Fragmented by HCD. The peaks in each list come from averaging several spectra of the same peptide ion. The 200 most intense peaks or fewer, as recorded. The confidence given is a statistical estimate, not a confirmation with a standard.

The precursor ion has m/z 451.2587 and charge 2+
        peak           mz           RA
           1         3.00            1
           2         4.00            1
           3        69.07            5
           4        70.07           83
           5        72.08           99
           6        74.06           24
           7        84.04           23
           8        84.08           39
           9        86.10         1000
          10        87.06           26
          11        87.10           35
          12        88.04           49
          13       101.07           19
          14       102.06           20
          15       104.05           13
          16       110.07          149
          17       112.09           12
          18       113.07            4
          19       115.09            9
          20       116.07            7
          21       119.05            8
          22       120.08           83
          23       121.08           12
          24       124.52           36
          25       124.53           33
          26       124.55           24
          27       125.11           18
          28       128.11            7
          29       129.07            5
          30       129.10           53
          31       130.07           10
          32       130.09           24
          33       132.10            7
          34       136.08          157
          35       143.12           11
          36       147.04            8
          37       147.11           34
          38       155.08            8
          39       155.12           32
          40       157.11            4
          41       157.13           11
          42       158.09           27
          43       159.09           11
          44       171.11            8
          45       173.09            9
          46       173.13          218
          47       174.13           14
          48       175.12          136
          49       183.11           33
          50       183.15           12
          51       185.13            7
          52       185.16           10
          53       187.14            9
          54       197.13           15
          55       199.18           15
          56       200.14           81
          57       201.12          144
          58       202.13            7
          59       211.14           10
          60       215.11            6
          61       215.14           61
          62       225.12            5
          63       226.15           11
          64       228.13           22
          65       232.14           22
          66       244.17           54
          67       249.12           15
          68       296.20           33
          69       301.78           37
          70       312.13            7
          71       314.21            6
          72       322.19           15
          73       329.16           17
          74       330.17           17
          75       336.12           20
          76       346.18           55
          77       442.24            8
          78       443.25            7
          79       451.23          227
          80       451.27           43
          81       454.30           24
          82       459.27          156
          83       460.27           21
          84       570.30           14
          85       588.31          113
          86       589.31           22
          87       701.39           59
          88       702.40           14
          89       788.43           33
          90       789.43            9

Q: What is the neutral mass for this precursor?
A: Evaluating 2 × (m/z − 1.00728) gives 900.503 Da.

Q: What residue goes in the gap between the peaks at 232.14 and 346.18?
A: Observed difference: 114.04. Matching residue: asparagine (N). Residue mass: 114.04.

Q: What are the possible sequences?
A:
1. LSLELNGR (prob. 0.99)

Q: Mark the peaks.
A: 86.10 Imm-L/I, 173.13 a2, 459.27 y4, 201.12 b2, 175.12 y1, 588.31 y5, 200.14 internal LN-CO, 701.39 y6, 346.18 y3, 451.27 precursor^2, 87.10 Imm-L/I isotope, 183.11 b2-H2O, 788.43 y7, 296.20 b3-H2O, 158.09 y1-NH3, 87.06 Imm-N, 84.04 Imm-E-H2O, 228.13 internal LN, 232.14 y2, 589.31 y5 isotope, 460.27 y4 isotope, 102.06 Imm-E, 329.16 y3-NH3, 330.17 internal SLE, 570.30 y5-H2O, 174.13 a2 isotope, 702.40 y6 isotope, 112.09 Imm-R-NH3, 789.43 y7 isotope, 202.13 b2 isotope, 443.25 internal SLEL, 215.11 y2-NH3, 314.21 b3, 157.11 y1-H2O

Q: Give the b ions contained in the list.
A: b2 and b3.

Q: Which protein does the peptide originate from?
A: Dihydroorotate dehydrogenase (quinone) (pyrD, P0A7E1), residues 282 to 289.

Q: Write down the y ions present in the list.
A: y1, y2, y3, y4, y5, y6 and y7.